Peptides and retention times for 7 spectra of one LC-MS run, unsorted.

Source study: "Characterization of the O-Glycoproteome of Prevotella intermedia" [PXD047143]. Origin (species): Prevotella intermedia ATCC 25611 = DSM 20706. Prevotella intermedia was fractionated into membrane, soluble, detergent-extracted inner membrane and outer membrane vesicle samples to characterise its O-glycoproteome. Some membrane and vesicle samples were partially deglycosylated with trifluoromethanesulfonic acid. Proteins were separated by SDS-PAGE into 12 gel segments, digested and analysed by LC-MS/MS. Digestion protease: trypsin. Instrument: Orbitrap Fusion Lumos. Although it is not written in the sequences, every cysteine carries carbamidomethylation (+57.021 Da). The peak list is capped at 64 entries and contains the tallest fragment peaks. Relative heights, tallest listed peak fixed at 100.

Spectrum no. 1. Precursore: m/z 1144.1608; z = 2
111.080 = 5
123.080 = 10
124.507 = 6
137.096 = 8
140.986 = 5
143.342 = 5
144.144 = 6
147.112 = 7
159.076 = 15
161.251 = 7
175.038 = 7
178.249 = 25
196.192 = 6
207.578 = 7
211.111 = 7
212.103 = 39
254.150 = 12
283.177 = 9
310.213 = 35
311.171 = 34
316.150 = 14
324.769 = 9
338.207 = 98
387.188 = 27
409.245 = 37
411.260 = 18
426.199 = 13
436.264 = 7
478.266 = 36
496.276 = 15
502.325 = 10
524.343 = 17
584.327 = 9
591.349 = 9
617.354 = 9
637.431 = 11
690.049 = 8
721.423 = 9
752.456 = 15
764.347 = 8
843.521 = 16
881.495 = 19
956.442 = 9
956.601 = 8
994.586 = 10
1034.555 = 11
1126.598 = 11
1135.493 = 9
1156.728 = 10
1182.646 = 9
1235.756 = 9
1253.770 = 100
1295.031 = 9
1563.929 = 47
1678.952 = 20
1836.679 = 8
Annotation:
m/z 147.112: y1+
m/z 159.076: internal AS
m/z 212.103: internal PN
m/z 310.213: a3+
m/z 311.171: internal PNV
m/z 316.150: internal SLD
m/z 338.207: b3+
m/z 387.188: internal ASLD
m/z 409.245: b4+
m/z 411.260: internal PSLI
m/z 426.199: internal DPNV
m/z 478.266: b5-H2O+
m/z 496.276: b5+
m/z 502.325: y4+
m/z 524.343: internal PSLII
m/z 591.349: b6-H2O+
m/z 617.354: y5+
m/z 637.431: internal PSLIIL
m/z 843.521: y7+
m/z 956.601: y8+
m/z 1034.555: b10+
m/z 1156.728: y10+
m/z 1235.756: y11-H2O+
m/z 1253.770: y11+
m/z 1563.929: y14+
m/z 1678.952: y15+
Call: [-17.0265]-QLIASLDPNVPSLIILDEILK
Certainty: 99%
tR = 76.7 min

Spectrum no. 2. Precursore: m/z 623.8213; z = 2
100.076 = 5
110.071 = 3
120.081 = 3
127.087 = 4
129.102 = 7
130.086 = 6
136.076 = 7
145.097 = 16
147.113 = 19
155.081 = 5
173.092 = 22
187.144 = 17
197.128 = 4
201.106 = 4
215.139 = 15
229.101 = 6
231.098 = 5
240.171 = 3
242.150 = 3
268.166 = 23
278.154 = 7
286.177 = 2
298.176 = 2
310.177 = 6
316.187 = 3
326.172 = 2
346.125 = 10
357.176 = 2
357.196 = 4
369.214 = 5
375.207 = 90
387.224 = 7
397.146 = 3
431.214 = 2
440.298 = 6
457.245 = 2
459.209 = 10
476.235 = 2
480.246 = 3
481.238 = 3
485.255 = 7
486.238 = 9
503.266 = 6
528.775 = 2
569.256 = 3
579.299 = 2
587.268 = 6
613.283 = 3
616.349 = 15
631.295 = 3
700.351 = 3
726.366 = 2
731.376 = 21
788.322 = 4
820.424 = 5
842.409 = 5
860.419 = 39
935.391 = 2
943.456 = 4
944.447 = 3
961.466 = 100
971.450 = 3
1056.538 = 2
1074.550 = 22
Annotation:
m/z 129.102: y1-H2O+
m/z 130.086: y1-NH3+
m/z 145.097: a2+
m/z 147.113: y1+
m/z 155.081: b2-H2O+
m/z 173.092: b2+
m/z 187.144: internal TI-CO
m/z 197.128: internal TI-H2O
m/z 201.106: internal PM-CO
m/z 215.139: internal TI
m/z 229.101: internal PM
m/z 231.098: internal TE
m/z 242.150: internal LQ
m/z 268.166: b3-H2O+
m/z 278.154: y2+
m/z 286.177: b3+
m/z 298.176: internal TIT-H2O
m/z 316.187: internal TIT
m/z 346.125: internal TED
m/z 357.176: internal DLQ
m/z 357.196: y3-H2O+
m/z 369.214: b4-H2O+
m/z 375.207: y3+
m/z 387.224: b4+
m/z 459.209: internal ITED
m/z 481.238: y8++
m/z 485.255: y4-H2O+
m/z 486.238: y4-NH3+
m/z 503.266: y4+
m/z 528.775: y9-H2O++
m/z 579.299: y10-H2O++
m/z 613.283: b6-H2O+
m/z 616.349: y5+
m/z 631.295: b6+
m/z 726.366: b7-H2O+
m/z 731.376: y6+
m/z 842.409: y7-H2O+
m/z 860.419: y7+
m/z 943.456: y8-H2O+
m/z 944.447: y8-NH3+
m/z 961.466: y8+
m/z 1056.538: y9-H2O+
m/z 1074.550: y9+
Call: ATITEDLQPMK
Certainty: 99%
tR = 32.6 min

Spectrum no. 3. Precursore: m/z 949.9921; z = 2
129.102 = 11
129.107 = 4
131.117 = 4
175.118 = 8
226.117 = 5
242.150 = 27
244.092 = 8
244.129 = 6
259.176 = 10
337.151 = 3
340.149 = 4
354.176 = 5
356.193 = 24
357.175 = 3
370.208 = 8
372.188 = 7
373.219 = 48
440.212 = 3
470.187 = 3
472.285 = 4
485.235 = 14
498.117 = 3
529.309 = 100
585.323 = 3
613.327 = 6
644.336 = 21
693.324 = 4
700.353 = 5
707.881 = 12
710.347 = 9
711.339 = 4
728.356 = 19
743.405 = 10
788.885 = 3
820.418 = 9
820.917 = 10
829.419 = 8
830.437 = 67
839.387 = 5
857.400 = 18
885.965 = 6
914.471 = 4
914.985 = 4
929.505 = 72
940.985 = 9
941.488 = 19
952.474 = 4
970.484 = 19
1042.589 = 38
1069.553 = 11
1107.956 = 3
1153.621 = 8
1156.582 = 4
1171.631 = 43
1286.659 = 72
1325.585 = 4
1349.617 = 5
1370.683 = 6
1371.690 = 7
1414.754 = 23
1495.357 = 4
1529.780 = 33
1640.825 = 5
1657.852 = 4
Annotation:
m/z 175.118: y1+
m/z 242.150: b3+
m/z 244.092: internal QD
m/z 244.129: internal DK
m/z 356.193: y3-NH3+
m/z 357.175: internal LQD
m/z 370.208: b4+
m/z 372.188: internal QDK
m/z 373.219: y3+
m/z 472.285: y4+
m/z 485.235: b5+
m/z 529.309: y5+
m/z 613.327: b6+
m/z 644.336: y6+
m/z 707.881: y13++
m/z 710.347: b7-H2O+
m/z 728.356: b7+
m/z 743.405: y7+
m/z 820.418: y15-H2O++
m/z 820.917: y15-NH3++
m/z 829.419: y15++
m/z 830.437: y8+
m/z 839.387: b8-H2O+
m/z 857.400: b8+
m/z 885.965: y16++
m/z 914.471: y17++
m/z 929.505: y9+
m/z 940.985: parent-H2O++
m/z 941.488: parent-NH3++
m/z 952.474: b9-H2O+
m/z 970.484: b9+
m/z 1042.589: y10+
m/z 1069.553: b10+
m/z 1153.621: y11-H2O+
m/z 1156.582: b11+
m/z 1171.631: y11+
m/z 1286.659: y12+
m/z 1370.683: b13+
m/z 1371.690: b13+ isotope
m/z 1414.754: y13+
m/z 1529.780: y14+
m/z 1640.825: y15-NH3+
m/z 1657.852: y15+
Call: AGLQDKDEIVSVDGVPTR
Certainty: 99%
tR = 33.4 min

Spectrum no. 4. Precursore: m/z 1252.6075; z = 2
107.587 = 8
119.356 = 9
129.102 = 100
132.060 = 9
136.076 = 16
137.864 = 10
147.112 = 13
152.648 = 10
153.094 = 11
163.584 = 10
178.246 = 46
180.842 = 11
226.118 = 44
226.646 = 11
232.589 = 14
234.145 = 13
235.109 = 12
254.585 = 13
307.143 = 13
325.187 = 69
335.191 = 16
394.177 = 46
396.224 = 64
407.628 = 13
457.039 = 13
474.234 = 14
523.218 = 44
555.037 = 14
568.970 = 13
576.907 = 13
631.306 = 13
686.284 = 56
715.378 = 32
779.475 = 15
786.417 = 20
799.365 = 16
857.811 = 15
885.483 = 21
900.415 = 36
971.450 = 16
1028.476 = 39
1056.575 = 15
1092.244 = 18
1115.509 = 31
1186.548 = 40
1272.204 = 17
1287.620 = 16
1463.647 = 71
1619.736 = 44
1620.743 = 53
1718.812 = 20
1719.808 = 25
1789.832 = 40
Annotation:
m/z 129.102: y1-H2O+
m/z 136.076: imm Y
m/z 147.112: y1+
m/z 226.118: internal PQ
m/z 234.145: y2+
m/z 235.109: a2+
m/z 325.187: internal PQV
m/z 394.177: y3+
m/z 396.224: internal PQVA
m/z 523.218: y4+
m/z 686.284: y5+
m/z 715.378: b6+
m/z 786.417: b7+
m/z 799.365: y6+
m/z 885.483: b8+
m/z 900.415: y7+
m/z 971.450: y8+
m/z 1028.476: y9+
m/z 1115.509: y10+
m/z 1186.548: y11+
m/z 1463.647: y14+
m/z 1619.736: y16+
m/z 1620.743: y16+ isotope
m/z 1718.812: y17+
m/z 1719.808: y17+ isotope
m/z 1789.832: y18+
Call: DFKPQVAVGVGGYASGATLYECSK
Certainty: 99%
tR = 41.7 min

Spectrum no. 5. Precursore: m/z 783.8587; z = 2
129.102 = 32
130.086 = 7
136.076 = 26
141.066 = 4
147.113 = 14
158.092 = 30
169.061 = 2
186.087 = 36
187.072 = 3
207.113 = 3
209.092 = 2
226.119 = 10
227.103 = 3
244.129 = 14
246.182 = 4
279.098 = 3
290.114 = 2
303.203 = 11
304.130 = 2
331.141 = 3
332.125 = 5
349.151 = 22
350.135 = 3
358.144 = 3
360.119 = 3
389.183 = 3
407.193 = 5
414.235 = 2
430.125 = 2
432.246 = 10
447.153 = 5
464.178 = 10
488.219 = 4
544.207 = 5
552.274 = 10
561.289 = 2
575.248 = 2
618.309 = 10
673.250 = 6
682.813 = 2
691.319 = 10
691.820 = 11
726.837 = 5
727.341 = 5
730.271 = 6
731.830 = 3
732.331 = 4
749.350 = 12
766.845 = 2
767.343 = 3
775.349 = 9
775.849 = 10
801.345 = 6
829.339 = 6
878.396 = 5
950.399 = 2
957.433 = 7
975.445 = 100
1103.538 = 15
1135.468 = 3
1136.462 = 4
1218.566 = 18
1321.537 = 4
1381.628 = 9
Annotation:
m/z 129.102: y1-H2O+
m/z 130.086: y1-NH3+
m/z 136.076: imm Y
m/z 147.113: y1+
m/z 158.092: a2+
m/z 169.061: b2-NH3+
m/z 186.087: b2+
m/z 187.072: internal GE
m/z 209.092: internal PE-H2O
m/z 227.103: internal PE
m/z 244.129: internal DK
m/z 246.182: y2+
m/z 279.098: internal YD
m/z 303.203: y3+
m/z 331.141: b3-H2O+
m/z 332.125: b3-NH3+
m/z 349.151: b3+
m/z 350.135: internal AYD
m/z 358.144: internal PEM
m/z 407.193: internal YDK
m/z 414.235: y4-H2O+
m/z 432.246: y4+
m/z 447.153: b4-NH3+
m/z 464.178: b4+
m/z 544.207: internal PEMGE
m/z 552.274: y10++
m/z 561.289: y5+
m/z 575.248: b5-NH3+
m/z 618.309: y6+
m/z 673.250: internal PEMGEE
m/z 691.319: y12++
m/z 691.820: y12++ isotope
m/z 726.837: y13++
m/z 727.341: y13++ isotope
m/z 732.331: y7-NH3+
m/z 749.350: y7+
m/z 775.349: parent-NH3++
m/z 775.849: parent-NH3++ isotope
m/z 801.345: b7-NH3+
m/z 878.396: y8+
m/z 957.433: y9-H2O+
m/z 975.445: y9+
m/z 1103.538: y10+
m/z 1135.468: b10+
m/z 1218.566: y11+
m/z 1321.537: b12+
m/z 1381.628: y12+
Call: NAYDKPEMGEEGVK
Certainty: 99%
tR = 23.0 min

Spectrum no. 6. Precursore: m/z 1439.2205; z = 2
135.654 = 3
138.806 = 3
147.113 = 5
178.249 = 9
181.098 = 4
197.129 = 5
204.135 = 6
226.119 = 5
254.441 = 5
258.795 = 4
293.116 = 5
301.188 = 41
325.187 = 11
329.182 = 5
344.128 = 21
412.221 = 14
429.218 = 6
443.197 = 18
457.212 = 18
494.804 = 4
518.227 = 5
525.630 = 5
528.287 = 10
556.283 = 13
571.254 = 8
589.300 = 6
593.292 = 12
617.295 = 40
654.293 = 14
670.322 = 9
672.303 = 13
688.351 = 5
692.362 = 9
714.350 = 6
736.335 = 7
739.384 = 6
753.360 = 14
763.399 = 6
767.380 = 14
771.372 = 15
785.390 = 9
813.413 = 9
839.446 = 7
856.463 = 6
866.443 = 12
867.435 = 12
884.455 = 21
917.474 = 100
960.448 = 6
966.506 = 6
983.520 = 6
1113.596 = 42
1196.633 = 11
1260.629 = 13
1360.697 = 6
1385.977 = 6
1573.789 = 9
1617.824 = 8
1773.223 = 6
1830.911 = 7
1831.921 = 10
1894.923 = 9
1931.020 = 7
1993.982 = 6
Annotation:
m/z 147.113: y1+
m/z 197.129: b2+
m/z 204.135: y2+
m/z 226.119: internal PGA
m/z 293.116: internal YE
m/z 301.188: y3+
m/z 325.187: internal VPGA
m/z 329.182: internal INT
m/z 344.128: internal PMD
m/z 412.221: y4-H2O+
m/z 443.197: b4+
m/z 457.212: internal PMDI
m/z 528.287: a5+
m/z 556.283: b5+
m/z 571.254: internal PMDIN
m/z 593.292: y5+
m/z 617.295: internal PGAVYE
m/z 670.322: b6+
m/z 672.303: internal PMDINT
m/z 692.362: y6+
m/z 753.360: b7-H2O+
m/z 763.399: y7+
m/z 771.372: b7+
m/z 856.463: a8+
m/z 866.443: b8-H2O+
m/z 867.435: b8-NH3+
m/z 884.455: b8+
m/z 917.474: y9+
m/z 966.506: b9-NH3+
m/z 983.520: b9+
m/z 1113.596: y11+
m/z 1196.633: y12-CH4SO+
m/z 1260.629: y12+
m/z 1573.789: y15+
m/z 1617.824: b15+
m/z 1894.923: y18+
m/z 1993.982: y19+
Call: VPMDINTIVGTYDVVM[+15.9949]PVPGAVYEPGK
Certainty: 99%
tR = 54.9 min

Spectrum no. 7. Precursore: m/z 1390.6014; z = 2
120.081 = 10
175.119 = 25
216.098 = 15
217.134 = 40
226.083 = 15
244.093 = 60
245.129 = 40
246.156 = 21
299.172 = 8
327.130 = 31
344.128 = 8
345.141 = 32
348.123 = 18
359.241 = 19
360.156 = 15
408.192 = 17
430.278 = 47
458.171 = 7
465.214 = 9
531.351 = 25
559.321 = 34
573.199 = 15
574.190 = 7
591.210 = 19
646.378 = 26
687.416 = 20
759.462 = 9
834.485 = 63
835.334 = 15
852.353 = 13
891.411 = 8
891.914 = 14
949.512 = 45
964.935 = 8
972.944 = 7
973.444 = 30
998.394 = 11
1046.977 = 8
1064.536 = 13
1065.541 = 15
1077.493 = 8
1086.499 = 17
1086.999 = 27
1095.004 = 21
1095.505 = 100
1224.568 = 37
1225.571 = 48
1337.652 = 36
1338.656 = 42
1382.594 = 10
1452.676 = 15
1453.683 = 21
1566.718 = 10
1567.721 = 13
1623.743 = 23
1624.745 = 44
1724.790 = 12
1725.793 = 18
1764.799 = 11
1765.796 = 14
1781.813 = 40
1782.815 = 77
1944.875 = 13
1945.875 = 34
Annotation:
m/z 120.081: imm F
m/z 175.119: y1+
m/z 216.098: a2+
m/z 217.134: internal PF-CO
m/z 226.083: b2-H2O+
m/z 244.093: b2+
m/z 245.129: internal PF
m/z 246.156: y2+
m/z 327.130: b3-H2O+
m/z 344.128: internal MDP
m/z 345.141: b3+
m/z 348.123: internal TMD
m/z 359.241: y3+
m/z 360.156: internal DPF
m/z 408.192: internal PFY
m/z 430.278: y4+
m/z 458.171: b4-H2O+
m/z 465.214: internal PFYG
m/z 559.321: y5+
m/z 573.199: b5-H2O+
m/z 591.210: b5+
m/z 687.416: y6+
m/z 834.485: y7+
m/z 835.334: b7+
m/z 891.411: y16++
m/z 891.914: y16++ isotope
m/z 949.512: y8+
m/z 972.944: y17++
m/z 973.444: y17++ isotope
m/z 998.394: b8+
m/z 1064.536: y9+
m/z 1065.541: y9+ isotope
m/z 1086.499: y19-NH3++
m/z 1086.999: y19-NH3++ isotope
m/z 1095.004: y19++
m/z 1095.505: y19++ isotope
m/z 1224.568: y10+
m/z 1225.571: y10+ isotope
m/z 1337.652: y11+
m/z 1338.656: y11+ isotope
m/z 1452.676: y12+
m/z 1453.683: y12+ isotope
m/z 1566.718: y13+
m/z 1567.721: y13+ isotope
m/z 1623.743: y14+
m/z 1624.745: y14+ isotope
m/z 1724.790: y15+
m/z 1725.793: y15+ isotope
m/z 1764.799: y16-NH3+
m/z 1765.796: y16-NH3+ isotope
m/z 1781.813: y16+
m/z 1782.815: y16+ isotope
m/z 1944.875: y17+
m/z 1945.875: y17+ isotope
Call: NETMDPFYGTGNDICDDFKEALAR at M+1
Certainty: 85%
Also possible: something unlisted 15%
tR = 49.1 min